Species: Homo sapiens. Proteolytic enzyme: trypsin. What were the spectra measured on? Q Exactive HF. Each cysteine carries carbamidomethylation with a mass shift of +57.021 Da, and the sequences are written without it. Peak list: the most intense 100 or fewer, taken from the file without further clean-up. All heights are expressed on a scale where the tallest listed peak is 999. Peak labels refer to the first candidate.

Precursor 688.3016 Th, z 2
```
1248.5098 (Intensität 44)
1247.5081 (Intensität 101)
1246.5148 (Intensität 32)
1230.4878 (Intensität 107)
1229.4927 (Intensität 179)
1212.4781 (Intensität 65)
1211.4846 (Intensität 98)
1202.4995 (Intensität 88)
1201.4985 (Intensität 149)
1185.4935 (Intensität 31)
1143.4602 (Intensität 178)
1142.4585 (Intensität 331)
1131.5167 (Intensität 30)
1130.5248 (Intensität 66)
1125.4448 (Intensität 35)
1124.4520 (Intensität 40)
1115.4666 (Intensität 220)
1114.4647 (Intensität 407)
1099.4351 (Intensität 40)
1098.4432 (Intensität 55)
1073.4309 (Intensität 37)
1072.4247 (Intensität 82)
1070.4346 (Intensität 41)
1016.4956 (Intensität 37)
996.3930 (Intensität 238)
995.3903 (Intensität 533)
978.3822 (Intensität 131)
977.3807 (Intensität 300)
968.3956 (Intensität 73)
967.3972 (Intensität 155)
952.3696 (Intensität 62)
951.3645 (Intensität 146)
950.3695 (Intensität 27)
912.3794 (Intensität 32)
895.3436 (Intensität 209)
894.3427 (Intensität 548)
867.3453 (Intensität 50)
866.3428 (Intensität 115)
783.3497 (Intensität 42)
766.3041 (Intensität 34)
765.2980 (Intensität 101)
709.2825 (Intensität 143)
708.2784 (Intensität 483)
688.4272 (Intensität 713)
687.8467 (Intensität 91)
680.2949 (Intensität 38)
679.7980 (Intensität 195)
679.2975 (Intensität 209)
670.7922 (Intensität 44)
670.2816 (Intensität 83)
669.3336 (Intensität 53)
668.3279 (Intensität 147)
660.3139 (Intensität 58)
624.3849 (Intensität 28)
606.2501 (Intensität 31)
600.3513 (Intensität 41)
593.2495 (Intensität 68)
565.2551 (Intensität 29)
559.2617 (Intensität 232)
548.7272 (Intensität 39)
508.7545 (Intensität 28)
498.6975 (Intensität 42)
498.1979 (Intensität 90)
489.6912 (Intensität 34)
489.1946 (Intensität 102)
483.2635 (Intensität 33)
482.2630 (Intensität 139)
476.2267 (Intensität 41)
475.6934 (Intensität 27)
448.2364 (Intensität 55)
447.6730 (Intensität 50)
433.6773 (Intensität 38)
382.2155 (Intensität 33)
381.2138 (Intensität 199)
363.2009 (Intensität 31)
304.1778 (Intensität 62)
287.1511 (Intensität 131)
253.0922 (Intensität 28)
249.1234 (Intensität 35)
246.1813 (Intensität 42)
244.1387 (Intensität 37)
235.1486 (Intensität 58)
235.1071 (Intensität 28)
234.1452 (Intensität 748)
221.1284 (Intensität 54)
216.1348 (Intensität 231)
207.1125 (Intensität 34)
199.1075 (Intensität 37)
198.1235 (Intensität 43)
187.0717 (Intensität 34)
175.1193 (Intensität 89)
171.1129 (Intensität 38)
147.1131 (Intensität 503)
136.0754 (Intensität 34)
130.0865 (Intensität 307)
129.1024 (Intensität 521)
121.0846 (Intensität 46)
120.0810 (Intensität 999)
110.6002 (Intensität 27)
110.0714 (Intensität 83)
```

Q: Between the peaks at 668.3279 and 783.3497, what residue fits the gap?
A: The peaks are 115.0218 apart, matching aspartate (D) with residue mass 115.0269.

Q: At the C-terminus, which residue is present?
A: That is lysine (K).

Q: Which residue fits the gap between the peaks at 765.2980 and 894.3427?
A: A difference of 129.0447 is observed; it matches glutamate (E), residue mass 129.0426.

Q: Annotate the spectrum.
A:
147.11,y1 +K
234.15,y2 +S
381.21,y3 +F
482.26,y4 +T
668.33,y6 +GE
783.35,y7 +D
1072.42,y9 +CE
304.18,b2 +FR
593.25,b4 +CE
708.28,b5 +D
765.30,b6 +G
894.34,b7 +E
447.67,b7^2
995.39,b8 +T
498.20,b8^2
1142.46,b9 +F
1229.49,b10 +S
129.10,y1-H2O
130.09,y1-NH3
216.13,y2-H2O
363.20,y3-H2O
287.15,b2-NH3
977.38,b8-H2O
489.19,b8-H2O^2
1124.45,b9-H2O
1211.48,b10-H2O
606.25,b10-H2O^2
565.26,a4
866.34,a7
967.40,a8
1114.46,a9
1201.50,a10
679.30,precursor-H2O^2
187.07,int. GE
207.11,int. FS-CO
221.13,int. TF-CO
235.11,int. FS
249.12,int. TF
120.08,Imm-F
121.08,Imm-F M+1
235.15,y2 M+1
382.22,y3 M+1
483.26,y4 M+1
498.70,b8^2 M+1
669.33,y6 M+1
679.80,precursor-H2O^2 M+1
680.29,precursor-H2O^2 M+2
709.28,b5 M+1
766.30,b6 M+1
867.35,a7 M+1
895.34,b7 M+1
968.40,a8 M+1
978.38,b8-H2O M+1
996.39,b8 M+1
1073.43,y9 M+1
1115.47,a9 M+1
1143.46,b9 M+1
1202.50,a10 M+1
1212.48,b10-H2O M+1
1230.49,b10 M+1

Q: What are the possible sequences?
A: FRCEDGETFSK - 99%

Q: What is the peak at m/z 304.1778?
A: m/z 304.1778 is assigned as b2, that is, the first 2 residues (FR), charge 1+.

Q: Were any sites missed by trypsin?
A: 1 skipped, after R2.

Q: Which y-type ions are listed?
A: y1, y2, y3, y4, y6, y7 and y9.